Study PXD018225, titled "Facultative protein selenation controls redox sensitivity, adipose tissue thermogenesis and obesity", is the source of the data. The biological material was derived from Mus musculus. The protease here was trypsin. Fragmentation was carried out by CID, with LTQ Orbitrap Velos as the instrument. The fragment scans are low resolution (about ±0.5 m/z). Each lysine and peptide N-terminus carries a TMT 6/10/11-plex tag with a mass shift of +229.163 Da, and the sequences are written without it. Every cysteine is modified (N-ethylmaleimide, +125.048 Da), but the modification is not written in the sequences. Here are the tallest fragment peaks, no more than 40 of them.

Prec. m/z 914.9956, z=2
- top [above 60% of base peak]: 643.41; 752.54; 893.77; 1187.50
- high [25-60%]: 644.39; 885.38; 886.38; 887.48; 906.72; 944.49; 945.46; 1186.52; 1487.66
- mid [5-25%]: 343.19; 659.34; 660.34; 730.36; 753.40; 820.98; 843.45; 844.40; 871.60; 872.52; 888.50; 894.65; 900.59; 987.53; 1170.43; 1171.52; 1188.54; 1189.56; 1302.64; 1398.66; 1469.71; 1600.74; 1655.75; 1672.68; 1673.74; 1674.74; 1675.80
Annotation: {"343.19": "b1", "643.41": "b4", "644.39": "b4 M+1", "659.34": "y5", "730.36": "b5", "843.45": "b6", "885.38": "y7", "944.49": "b7", "1186.52": "y10", "1469.71": "y13-NH3"}
Shortlist: {"LGQDSLTPEQVAWR": 0.90}
Error: +4.6 ppm; Share of listed intensity explained: 30%; Backbone bonds with an ion: 6 of 13; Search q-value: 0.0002; Protein: B-cell CLL/lymphoma 9-like protein (Bcl9l, Q67FY2); Protein positions: 505-518; Species: Mus musculus; Order not fixed by the main ion series: G2-D4, P8-E9, Q10-R14